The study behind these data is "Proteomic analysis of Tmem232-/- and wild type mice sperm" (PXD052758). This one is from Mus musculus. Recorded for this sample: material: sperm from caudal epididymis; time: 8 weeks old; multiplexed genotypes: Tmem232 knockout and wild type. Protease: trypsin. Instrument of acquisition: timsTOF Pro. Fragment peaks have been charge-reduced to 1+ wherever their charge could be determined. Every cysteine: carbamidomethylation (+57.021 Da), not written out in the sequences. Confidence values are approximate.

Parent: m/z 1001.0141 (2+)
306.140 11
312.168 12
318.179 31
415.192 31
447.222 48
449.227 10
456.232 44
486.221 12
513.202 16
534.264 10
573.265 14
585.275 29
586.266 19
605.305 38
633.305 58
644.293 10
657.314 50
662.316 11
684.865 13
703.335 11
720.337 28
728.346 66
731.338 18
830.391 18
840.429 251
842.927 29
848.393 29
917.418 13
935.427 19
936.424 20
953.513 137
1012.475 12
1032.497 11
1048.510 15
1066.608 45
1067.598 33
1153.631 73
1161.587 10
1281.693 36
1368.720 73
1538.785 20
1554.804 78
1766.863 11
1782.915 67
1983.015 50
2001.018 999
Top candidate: AFVEWSQSLLLAAEGSHR - firm, 99%
Mods: none
Elemental formula: C90H137N25O27
Precursor error: +1.0 ppm
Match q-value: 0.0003
Order not fixed by the main ion series: A1-F2, L11-A13, G15-R18
Identified fragments:
306.140 11 ?
312.168 12 ?
318.179 31 b3
415.192 31 ?
447.222 48 b4
449.227 10 ?
456.232 44 y4
486.221 12 ?
513.202 16 ?
534.264 10 ?
573.265 14 ?
585.275 29 y5
586.266 19 ?
605.305 38 a5
633.305 58 b5
644.293 10 ?
657.314 50 ?
662.316 11 ?
684.865 13 y13^2
703.335 11 ?
720.337 28 b6
728.346 66 ?
731.338 18 ?
830.391 18 b7-18
840.429 251 y8
842.927 29 ?
848.393 29 b7
917.418 13 b8-18
935.427 19 b8
936.424 20 b8 iso1
953.513 137 y9
1012.475 12 ?
1032.497 11 ?
1048.510 15 b9
1066.608 45 y10
1067.598 33 ?
1153.631 73 y11
1161.587 10 b10
1281.693 36 y12
1368.720 73 y13
1538.785 20 ?
1554.804 78 y14
1766.863 11 ?
1782.915 67 y16
1983.015 50 ?
2001.018 999 precursor